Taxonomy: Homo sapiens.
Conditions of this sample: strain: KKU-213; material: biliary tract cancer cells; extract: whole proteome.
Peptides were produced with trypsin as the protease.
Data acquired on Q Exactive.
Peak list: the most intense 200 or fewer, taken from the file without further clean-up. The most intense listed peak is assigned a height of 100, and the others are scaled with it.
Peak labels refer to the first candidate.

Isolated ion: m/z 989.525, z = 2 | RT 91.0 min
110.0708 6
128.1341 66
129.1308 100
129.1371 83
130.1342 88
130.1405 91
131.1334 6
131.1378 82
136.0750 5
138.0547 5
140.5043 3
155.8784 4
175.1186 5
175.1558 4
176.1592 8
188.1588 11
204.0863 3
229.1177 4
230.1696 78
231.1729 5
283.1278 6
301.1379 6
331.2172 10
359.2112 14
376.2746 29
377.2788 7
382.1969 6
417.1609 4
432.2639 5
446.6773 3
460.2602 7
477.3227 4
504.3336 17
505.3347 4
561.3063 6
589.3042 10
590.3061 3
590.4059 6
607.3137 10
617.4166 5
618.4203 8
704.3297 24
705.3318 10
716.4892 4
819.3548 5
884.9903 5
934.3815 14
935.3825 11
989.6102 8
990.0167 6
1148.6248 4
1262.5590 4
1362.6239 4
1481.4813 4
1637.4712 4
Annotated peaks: {"376.2746": "y1+ +K[TMT6plex]", "504.3336": "y2+ +Q", "617.4166": "y3+ +I", "716.4892": "y4+ +V", "359.2112": "b1+ +[TMT6plex]-E", "460.2602": "b2+ +T", "589.3042": "b3+ +E", "704.3297": "b4+ +N[Deamidated]", "819.3548": "b5+ +D", "934.3815": "b6+ +D", "1262.5590": "b9+ +LTN", "331.2172": "a1+", "432.2639": "a2+", "561.3063": "a3+", "229.1177": "int(DL)", "230.1696": "intact tag", "128.1341": "tag reporter", "129.1308": "tag reporter", "129.1371": "tag reporter", "130.1342": "tag reporter", "130.1405": "tag reporter", "131.1334": "tag reporter", "131.1378": "tag reporter", "231.1729": "intact tag iso1", "377.2788": "y1+ iso1", "505.3347": "y2+ iso1", "590.3061": "b3+ iso1", "705.3318": "b4+ iso1", "935.3825": "b6+ iso1"}
Ranked matches: {"[TMT6plex]-ETEN[Deamidated]DDLTNVIQK[TMT6plex]": "confident"}
PTMs: a TMT 6/10/11-plex tag on the N-terminus, deamidation on N4 and a TMT 6/10/11-plex tag on K13; Elemental formula: C78[13C]8H142N18[15N]2O32; Monoisotopic mass: 1977.0308 Da; Share of listed intensity explained: 85%; Cleavages seen: 10 of 12; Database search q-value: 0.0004; Taxon: Homo sapiens; Stretches of unproven order: L7-N9